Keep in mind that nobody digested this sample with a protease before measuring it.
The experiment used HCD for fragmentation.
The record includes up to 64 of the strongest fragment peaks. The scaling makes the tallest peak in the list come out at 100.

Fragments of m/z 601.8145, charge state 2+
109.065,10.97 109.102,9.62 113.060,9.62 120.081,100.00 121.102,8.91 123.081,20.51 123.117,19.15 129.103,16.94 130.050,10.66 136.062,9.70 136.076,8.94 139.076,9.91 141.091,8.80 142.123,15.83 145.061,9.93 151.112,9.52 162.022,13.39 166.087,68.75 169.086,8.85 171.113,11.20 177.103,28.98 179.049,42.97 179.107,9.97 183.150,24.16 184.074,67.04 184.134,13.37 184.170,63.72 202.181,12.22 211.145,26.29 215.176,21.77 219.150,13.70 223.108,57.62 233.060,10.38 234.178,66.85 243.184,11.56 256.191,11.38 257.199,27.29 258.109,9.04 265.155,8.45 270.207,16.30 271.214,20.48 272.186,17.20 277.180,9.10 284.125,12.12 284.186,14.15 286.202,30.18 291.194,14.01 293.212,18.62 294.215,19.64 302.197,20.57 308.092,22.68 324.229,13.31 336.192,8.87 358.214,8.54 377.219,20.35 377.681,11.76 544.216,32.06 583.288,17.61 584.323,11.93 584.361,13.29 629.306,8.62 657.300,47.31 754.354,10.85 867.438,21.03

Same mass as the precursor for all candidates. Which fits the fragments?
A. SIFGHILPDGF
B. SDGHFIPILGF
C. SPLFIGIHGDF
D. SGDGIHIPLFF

B, sequence SDGHFIPILGF.

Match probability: 99%
Assignments: 166.087 y1 | 223.108 y2 | 336.192 y3 | 544.216 b5 | 657.300 b6 | 754.354 b7 | 377.681 b7(2+) | 867.438 b8 | 629.306 a6 | 324.229 int(IPI) | 358.214 int(FIP) | 120.081 imm(F)